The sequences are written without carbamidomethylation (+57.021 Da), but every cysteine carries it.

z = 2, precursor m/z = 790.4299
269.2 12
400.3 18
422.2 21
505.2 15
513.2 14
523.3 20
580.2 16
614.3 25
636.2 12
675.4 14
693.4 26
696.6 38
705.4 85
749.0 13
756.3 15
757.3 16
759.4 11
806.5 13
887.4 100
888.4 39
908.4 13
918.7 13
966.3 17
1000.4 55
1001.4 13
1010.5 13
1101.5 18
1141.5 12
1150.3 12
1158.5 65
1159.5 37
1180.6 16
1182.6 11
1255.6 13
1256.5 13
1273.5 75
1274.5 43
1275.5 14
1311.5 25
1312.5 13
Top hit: GLK[Label:13C(6)15N(2)]DGTILCTLMNK[Label:13C(6)15N(2)] (prob. 99%)
Theoretical neutral mass: 1578.8444 Da
Error: +0.5 ppm
Bonds covered: 11 of 13
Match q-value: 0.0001
Protein: Calponin-2 (CNN2, Q99439)
Protein positions: 53-66
Protein's organism: Homo sapiens
Order not fixed by the main ion series: G1-L2, N13-K14
Explained peaks: 887.4 = y7, 705.4 = y12^2+, 1273.5 = y11, 1158.5 = y10, 1000.4 = y8, 1274.5 = y11 iso1, 888.4 = y7 iso1, 1159.5 = y10 iso1, 693.4 = b7, 614.3 = y5, 1311.5 = b12, 422.2 = b4, 400.3 = y3, 1101.5 = y9, 1180.6 = b11, 580.2 = b6, 757.3 = y6-NH3, 756.3 = y6-H2O, 675.4 = b7-H2O, 513.2 = y4, 806.5 = b8, 1001.4 = y8 iso1, 1312.5 = b12 iso1, 1255.6 = y11-H2O, 1141.5 = y10-NH3, 269.2 = y2

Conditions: Sample organism: Homo sapiens. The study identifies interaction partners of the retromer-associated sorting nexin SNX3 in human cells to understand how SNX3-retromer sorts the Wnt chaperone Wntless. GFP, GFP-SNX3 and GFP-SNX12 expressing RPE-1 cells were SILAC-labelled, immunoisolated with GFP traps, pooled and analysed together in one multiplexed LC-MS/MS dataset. Experimental condition: strain: RPE-1; material: cell lysate; extract: GFP nanotrap immunoprecipitation; silac channels: GFP (light), GFP-SNX3 (medium), GFP-SNX12 (heavy). Digestion of the proteins employed trypsin. Which instrument and fragmentation? LTQ Orbitrap Velos and CID. Fragment masses are of low resolution, good to about 0.5 m/z.